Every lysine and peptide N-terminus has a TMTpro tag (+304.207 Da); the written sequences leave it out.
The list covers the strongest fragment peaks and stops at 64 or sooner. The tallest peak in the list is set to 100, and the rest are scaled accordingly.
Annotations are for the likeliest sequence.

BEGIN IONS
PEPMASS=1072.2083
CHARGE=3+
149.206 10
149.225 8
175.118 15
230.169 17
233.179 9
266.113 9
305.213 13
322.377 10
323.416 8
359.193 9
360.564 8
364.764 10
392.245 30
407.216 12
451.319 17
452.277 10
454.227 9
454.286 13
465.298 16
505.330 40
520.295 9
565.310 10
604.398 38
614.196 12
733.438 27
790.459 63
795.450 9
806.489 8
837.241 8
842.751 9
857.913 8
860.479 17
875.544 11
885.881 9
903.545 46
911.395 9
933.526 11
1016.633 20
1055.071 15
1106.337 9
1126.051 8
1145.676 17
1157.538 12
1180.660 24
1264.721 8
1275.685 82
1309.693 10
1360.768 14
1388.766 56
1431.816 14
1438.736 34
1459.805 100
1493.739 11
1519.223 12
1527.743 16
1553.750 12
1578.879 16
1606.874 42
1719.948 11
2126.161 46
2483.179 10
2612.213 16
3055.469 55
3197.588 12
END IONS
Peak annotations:
mz,ion
175.118,y1 +R
454.286,y5^2
1180.660,y8 +GSE
1309.693,y9 +E
1438.736,y10 +E
1553.750,y11 +D
392.245,b1 +S
505.330,b2 +I
604.398,b3 +V
733.438,b4 +E
790.459,b5 +G
903.545,b6 +I
1016.633,b7 +I
1145.676,b8 +E
875.544,a6
305.213,intact tag
Hits:
1. SIVEGIIEEEEEDEEGSESVNKR (high, 99%)
Modifications: only the fixed ones
Explained intensity: 33%
Taxon: Mus musculus
Neutral mass: 3213.603 Da

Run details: Sample organism: Mus musculus. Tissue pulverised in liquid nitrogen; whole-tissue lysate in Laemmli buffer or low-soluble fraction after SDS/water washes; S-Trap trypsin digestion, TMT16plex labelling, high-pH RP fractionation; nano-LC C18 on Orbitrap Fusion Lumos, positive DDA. Sample conditions: strain: C57BL/6J; genotype: wild type; mixed in run: ages 6, 15, 24 and 30 months. Cleavage enzyme: trypsin. The mass spectrometer was Orbitrap Fusion Lumos.